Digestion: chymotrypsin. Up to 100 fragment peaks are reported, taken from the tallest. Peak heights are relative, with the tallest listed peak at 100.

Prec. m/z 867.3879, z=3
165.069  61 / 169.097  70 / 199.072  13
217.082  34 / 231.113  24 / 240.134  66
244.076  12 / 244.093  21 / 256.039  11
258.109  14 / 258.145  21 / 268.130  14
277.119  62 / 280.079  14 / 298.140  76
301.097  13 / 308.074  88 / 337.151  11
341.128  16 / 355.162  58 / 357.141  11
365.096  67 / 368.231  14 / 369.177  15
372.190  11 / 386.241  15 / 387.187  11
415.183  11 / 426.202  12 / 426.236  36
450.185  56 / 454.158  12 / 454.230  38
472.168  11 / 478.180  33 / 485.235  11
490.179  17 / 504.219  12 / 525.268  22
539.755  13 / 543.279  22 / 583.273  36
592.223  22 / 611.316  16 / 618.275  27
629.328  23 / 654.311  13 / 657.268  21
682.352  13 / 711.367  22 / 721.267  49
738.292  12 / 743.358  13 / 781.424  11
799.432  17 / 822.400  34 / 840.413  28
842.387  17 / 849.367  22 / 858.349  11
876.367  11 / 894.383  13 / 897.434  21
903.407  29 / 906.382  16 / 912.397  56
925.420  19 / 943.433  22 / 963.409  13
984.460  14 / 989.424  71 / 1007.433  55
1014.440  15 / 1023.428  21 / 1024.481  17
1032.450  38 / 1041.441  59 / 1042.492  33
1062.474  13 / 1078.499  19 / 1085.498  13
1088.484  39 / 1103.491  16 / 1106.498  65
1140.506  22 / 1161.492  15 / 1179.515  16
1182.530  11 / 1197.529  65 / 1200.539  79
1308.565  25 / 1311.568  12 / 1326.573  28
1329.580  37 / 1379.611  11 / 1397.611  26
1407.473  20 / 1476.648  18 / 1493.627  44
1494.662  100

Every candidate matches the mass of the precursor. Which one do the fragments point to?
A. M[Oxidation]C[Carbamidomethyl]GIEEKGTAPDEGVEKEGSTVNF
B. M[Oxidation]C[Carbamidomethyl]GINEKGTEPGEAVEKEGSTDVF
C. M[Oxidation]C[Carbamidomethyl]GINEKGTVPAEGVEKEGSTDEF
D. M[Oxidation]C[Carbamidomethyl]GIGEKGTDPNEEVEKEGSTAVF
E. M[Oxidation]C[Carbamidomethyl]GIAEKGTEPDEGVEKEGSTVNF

C
Matching the b and y ions to the spectrum gives 3 for A, 9 for B, 17 for C, 4 for D and 3 for E.

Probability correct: 0.99
Ion assignments:
m/z 240.13: int(GTV-H2O)
m/z 244.08: b(2)-CH4SO
m/z 258.11: int(AEG)
m/z 258.15: int(GTV)
m/z 277.12: y(2)-H2O
m/z 280.08: a(2)
m/z 298.14: int(PAE)
m/z 301.10: b(3)-CH4SO
m/z 308.07: b(2)
m/z 355.16: int(PAEG)
m/z 365.10: b(3)
m/z 369.18: int(EKE-H2O)
m/z 372.19: int(NEK)
m/z 386.24: int(KGTV)
m/z 387.19: int(EKE)
m/z 415.18: int(EGVE)
m/z 450.19: a(4)
m/z 454.23: int(PAEGV)
m/z 478.18: b(4)
m/z 504.22: b(9)++
m/z 583.27: int(PAEGVE)
m/z 592.22: b(5)
m/z 657.27: b(6)-CH4SO
m/z 721.27: b(6)
m/z 842.39: b(8)-CH4SO
m/z 849.37: b(7)
m/z 894.38: y(8)-H2O
m/z 906.38: b(8)
m/z 912.40: y(8)
m/z 943.43: b(9)-CH4SO
m/z 989.42: b(9)-H2O
m/z 1007.43: b(9)
m/z 1023.43: y(9)-H2O
m/z 1041.44: y(9)
m/z 1078.50: a(10)
m/z 1088.48: b(10)-H2O
m/z 1106.50: b(10)
m/z 1140.51: y(10)
m/z 1179.52: y(11)-H2O
m/z 1197.53: y(11)
m/z 1308.57: y(12)-H2O
m/z 1326.57: y(12)
m/z 1379.61: y(13)-H2O
m/z 1397.61: y(13)
m/z 1476.65: y(14)-H2O
m/z 1494.66: y(14)